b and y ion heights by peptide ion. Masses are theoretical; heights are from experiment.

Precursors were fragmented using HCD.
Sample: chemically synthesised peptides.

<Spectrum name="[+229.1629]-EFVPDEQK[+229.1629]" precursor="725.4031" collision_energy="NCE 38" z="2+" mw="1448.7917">
<mz_array>359.21 376.28 423.23 504.33 506.28 605.35 633.38 748.40 817.43 845.46 944.53 946.47 1074.53 1091.59</mz_array>
<intensity_array>999 340 30 180 949 480 280 50 110 539 60 30 20 50</intensity_array>
<label>"b1" "y1" "y5++" "y2" "b2" "b3" "y3" "y4" "b5" "y5" "y6" "b6" "b7" "y7"</label>
</Spectrum>

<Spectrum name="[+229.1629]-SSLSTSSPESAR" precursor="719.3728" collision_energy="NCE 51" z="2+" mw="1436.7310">
<mz_array>175.12 246.16 317.20 333.19 404.23 462.23 517.32 559.28 604.35 646.32 705.40 733.35 792.43 834.40 879.46 921.43 1034.51 1121.54 1263.63</mz_array>
<intensity_array>999 160 500 380 729 30 500 190 420 70 190 50 120 20 50 40 10 10 10</intensity_array>
<label>"y1" "y2" "b1" "y3" "b2" "y4" "b3" "y5" "b4" "y6" "b5" "y7" "b6" "y8" "b7" "y9" "y10" "y11" "b11"</label>
</Spectrum>

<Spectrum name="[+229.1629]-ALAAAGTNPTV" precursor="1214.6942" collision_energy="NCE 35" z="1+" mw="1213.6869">
<mz_array>219.13 301.21 316.19 414.29 485.33 556.37 627.40 684.42 785.47 899.51</mz_array>
<intensity_array>40 509 180 689 999 909 519 420 250 340</intensity_array>
<label>"y2" "b1" "y3" "b2" "b3" "b4" "b5" "b6" "b7" "b8"</label>
</Spectrum>

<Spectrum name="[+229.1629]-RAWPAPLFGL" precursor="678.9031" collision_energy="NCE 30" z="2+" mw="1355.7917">
<mz_array>132.10 189.12 336.19 386.27 406.24 454.77 457.31 511.31 546.33 584.85 613.36 617.37 643.39 714.42 811.48 900.50 1021.61 1168.68 1225.70</mz_array>
<intensity_array>40 110 260 40 170 420 40 999 290 889 539 30 190 60 440 40 340 40 40</intensity_array>
<label>"y1" "y2" "y3" "b1" "b5++" "b6++" "b2" "b7++" "y5" "b8++" "b9++" "y6" "b3" "y7" "b5" "y8" "b7" "b8" "b9"</label>
</Spectrum>

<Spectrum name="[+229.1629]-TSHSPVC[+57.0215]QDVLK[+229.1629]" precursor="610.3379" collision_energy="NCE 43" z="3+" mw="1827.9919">
<mz_array>278.16 321.67 331.22 370.20 376.28 416.26 418.25 419.73 489.36 499.75 555.31 588.43 621.29 642.34 703.46 831.51 838.46 991.54</mz_array>
<intensity_array>430 579 210 360 999 90 460 130 739 30 400 330 20 509 200 80 70 90</intensity_array>
<label>"b3++" "b4++" "b1" "b5++" "y1" "y5++" "b2" "b6++" "y2" "b7++" "b3" "y3" "b9++" "b4" "y4" "y5" "b6" "y6"</label>
</Spectrum>

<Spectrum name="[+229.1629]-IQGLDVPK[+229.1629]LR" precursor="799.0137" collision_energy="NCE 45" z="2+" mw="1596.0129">
<mz_array>175.12 288.20 343.25 421.29 471.31 528.33 641.42 742.51 756.45 841.58 855.51 956.61 1126.71 1254.77</mz_array>
<intensity_array>639 100 589 90 260 200 140 400 829 999 140 70 110 80</intensity_array>
<label>"y1" "y2" "b1" "y5++" "b2" "b3" "b4" "y4" "b5" "y5" "b6" "y6" "y8" "y9"</label>
</Spectrum>

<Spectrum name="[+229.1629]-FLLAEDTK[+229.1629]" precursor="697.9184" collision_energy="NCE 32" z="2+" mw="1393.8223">
<mz_array>376.28 377.24 477.32 490.32 592.35 603.41 674.44 721.39 792.43 803.49 905.51 918.51 1018.60</mz_array>
<intensity_array>150 559 999 609 220 470 260 250 599 210 470 599 370</intensity_array>
<label>"y1" "b1" "y2" "b2" "y3" "b3" "b4" "y4" "y5" "b5" "y6" "b6" "y7"</label>
</Spectrum>

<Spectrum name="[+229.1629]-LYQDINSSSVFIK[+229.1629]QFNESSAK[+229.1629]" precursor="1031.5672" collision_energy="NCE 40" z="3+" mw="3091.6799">
<mz_array>343.25 376.28 447.31 506.32 534.34 621.38 634.38 748.93 749.40 750.42 805.47 862.49 864.46 879.00 976.53 977.56 1011.53 1063.56 1139.59 1150.59 1237.63 1323.69 1336.69 1483.76 1496.85</mz_array>
<intensity_array>729 490 150 340 180 250 200 60 999 669 40 200 180 40 230 160 180 80 130 70 110 40 70 40 50</intensity_array>
<label>"b1" "y1" "y2" "b2" "y3" "y4" "b3" "y9++" "b4" "y5" "y10++" "b5" "y6" "y11++" "b6" "b13++" "y7" "b7" "y8" "b8" "b9" "b19++" "b10" "b11" "y9"</label>
</Spectrum>

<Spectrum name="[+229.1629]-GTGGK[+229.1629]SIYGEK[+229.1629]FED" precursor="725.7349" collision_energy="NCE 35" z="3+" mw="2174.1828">
<mz_array>287.19 388.24 430.27 445.26 473.79 502.28 530.33 558.77 611.86 640.37 704.90 767.41 859.54 865.97 894.48 896.46 945.01 946.57 953.48 1059.66 1116.54 1222.72 1229.63 1316.66</mz_array>
<intensity_array>300 283 416 117 766 83 999 33 666 200 649 533 67 133 216 117 316 83 649 50 433 83 117 100</intensity_array>
<label>"b1" "b2" "b5++" "b3" "b6++" "b4" "b7++" "y7++" "b8++" "b9++" "b10++" "y4" "b5" "y11++" "y12++" "y5" "y13++" "b6" "y6" "b7" "y7" "b8" "y8" "y9"</label>
</Spectrum>

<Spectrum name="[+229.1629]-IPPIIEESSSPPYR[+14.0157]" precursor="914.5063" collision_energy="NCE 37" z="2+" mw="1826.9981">
<mz_array>189.13 343.25 440.31 449.25 546.30 633.34 650.44 694.86 720.37 743.38 763.53 807.40 892.57 936.44 1065.48 1178.57 1195.68 1282.71 1291.65 1388.71 1485.76</mz_array>
<intensity_array>150 999 50 20 260 80 60 50 70 490 30 200 10 170 190 200 10 10 80 160 699</intensity_array>
<label>"y1" "b1" "b2" "y3" "y4" "y5" "b4" "y12++" "y6" "y13++" "b5" "y7" "b6" "y8" "y9" "y10" "b9" "b10" "y11" "y12" "y13"</label>
</Spectrum>

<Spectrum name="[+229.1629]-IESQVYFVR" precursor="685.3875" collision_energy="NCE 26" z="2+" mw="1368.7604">
<mz_array>175.12 274.19 343.25 421.26 472.30 559.33 584.32 683.39 687.39 786.46 811.45 898.48 949.52 1027.52 1096.59 1195.66</mz_array>
<intensity_array>999 100 539 120 549 130 170 60 400 979 110 639 879 929 689 579</intensity_array>
<label>"y1" "y2" "b1" "y3" "b2" "b3" "y4" "y5" "b4" "b5" "y6" "y7" "b6" "y8" "b7" "b8"</label>
</Spectrum>

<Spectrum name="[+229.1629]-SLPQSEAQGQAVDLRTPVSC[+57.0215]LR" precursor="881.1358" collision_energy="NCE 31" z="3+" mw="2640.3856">
<mz_array>175.12 317.20 430.29 551.31 655.40 731.39 742.43 786.42 832.43 850.45 871.47 885.97 905.49 942.51 956.01 994.00 1054.07 1070.57 1097.59 1101.62 1106.56 1127.59 1163.10 1177.60 1234.14 1255.65 1326.69 1425.75 1540.78</mz_array>
<intensity_array>87 109 261 999 43 65 43 43 65 43 174 109 43 65 43 65 22 43 22 65 652 22 87 22 87 22 22 22 239</intensity_array>
<label>"y1" "b1" "b2" "y9++" "b4" "y6" "b5" "y14++" "y7" "y15++" "b6" "y16++" "b15++" "b7" "b16++" "y18++" "b18++" "b8" "b19++" "y9" "y20++" "b9" "y21++" "b20++" "b21++" "b10" "b11" "b12" "b13"</label>
</Spectrum>

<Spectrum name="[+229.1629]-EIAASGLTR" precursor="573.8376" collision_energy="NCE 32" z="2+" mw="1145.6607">
<mz_array>175.12 276.17 359.21 389.25 446.27 472.30 533.30 543.33 604.34 614.37 675.38 701.40 758.42 788.46 871.51 972.56</mz_array>
<intensity_array>999 90 979 30 80 450 140 509 250 430 559 270 979 719 519 270</intensity_array>
<label>"y1" "y2" "b1" "y3" "y4" "b2" "y5" "b3" "y6" "b4" "y7" "b5" "b6" "y8" "b7" "b8"</label>
</Spectrum>